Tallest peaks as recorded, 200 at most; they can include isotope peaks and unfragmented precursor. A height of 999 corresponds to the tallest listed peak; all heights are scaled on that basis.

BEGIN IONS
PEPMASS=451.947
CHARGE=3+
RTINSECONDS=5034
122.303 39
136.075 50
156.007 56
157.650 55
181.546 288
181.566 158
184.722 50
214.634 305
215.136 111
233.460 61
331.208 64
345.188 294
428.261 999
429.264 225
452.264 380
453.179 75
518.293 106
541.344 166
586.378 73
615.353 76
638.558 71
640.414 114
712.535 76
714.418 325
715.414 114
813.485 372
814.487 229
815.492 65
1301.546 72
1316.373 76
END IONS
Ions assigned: [(331.208, "y3 +VGR"), (428.261, "y4 +P"), (214.634, "y4++"), (541.344, "y5 +I"), (640.414, "y6 +V"), (518.293, "b4"), (615.353, "b5 +P"), (714.418, "b6 +V"), (813.485, "b7 +V"), (215.136, "y4++ M+1"), (429.264, "y4 M+1"), (814.487, "b7 M+1"), (815.492, "b7 M+2")]
Top hit: KLFEPVVIPVGR [99%]
Mods: none | Formula: C65H108N16O15 | Theoretical neutral mass: 1352.8180 Da | Explained intensity: 61% | Source protein: Neutrophil cytosol factor 2 (Ncf2, O70145) | Residues: 170-181 | Organism: Mus musculus | Termini: one end was not made by the enzyme

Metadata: Source organism: Mus musculus. Recorded for this sample: strain: immortalized bone-marrow-derived macrophages (iBMDM); material: cells; genotype: AOAH knockout; treatment: Pam3CSK4 priming then transfected Kdo2-lipid A (double stimulation); time: 6 h priming then 24 h transfection. The digestion used trypsin. Acquired on LTQ Orbitrap Elite with HCD.